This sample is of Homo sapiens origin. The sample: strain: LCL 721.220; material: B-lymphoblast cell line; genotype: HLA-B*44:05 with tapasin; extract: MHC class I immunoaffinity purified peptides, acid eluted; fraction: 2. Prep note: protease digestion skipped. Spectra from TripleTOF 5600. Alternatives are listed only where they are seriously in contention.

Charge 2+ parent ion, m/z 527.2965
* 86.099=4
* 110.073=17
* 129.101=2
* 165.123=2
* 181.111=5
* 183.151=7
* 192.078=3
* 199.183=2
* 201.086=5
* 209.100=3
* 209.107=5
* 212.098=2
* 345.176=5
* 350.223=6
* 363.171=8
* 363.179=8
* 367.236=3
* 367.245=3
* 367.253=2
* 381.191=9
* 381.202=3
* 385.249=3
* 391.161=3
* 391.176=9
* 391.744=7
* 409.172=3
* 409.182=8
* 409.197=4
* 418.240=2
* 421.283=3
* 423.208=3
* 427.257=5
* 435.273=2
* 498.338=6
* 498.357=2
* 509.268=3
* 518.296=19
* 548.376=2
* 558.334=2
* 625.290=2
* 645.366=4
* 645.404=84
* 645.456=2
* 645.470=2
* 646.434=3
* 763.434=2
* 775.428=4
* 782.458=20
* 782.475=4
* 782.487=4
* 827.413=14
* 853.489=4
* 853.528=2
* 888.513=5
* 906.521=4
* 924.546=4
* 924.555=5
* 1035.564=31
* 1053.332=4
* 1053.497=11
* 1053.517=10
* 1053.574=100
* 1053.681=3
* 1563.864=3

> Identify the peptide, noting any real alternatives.
* EAAHPIRLF: 0.99

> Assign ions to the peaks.
y5 = 645.404, p-H2O^2 = 518.296, H immonium = 110.073, a4 = 381.191, b4-H2O = 391.176, b4 = 409.182, y6^2 = 391.744, b8 = 888.513, b2 = 201.086, y7^2 = 427.257, L/I immonium = 86.099, y8 = 924.546, y6 = 782.475, y7 = 853.489, b7 = 775.428, PIR internal = 367.245, y3-NH3 = 418.240, y3 = 435.273

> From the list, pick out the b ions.
b2, b4, b7 and b8.

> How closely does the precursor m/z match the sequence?
The calculated value is m/z 527.2956, and the resulting error is +1.6 ppm.

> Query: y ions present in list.
y3, y5, y6, y7 and y8.

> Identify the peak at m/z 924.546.
That's y8 at m/z 924.546, in other words the last 8 residues (AAHPIRLF), charge 1+.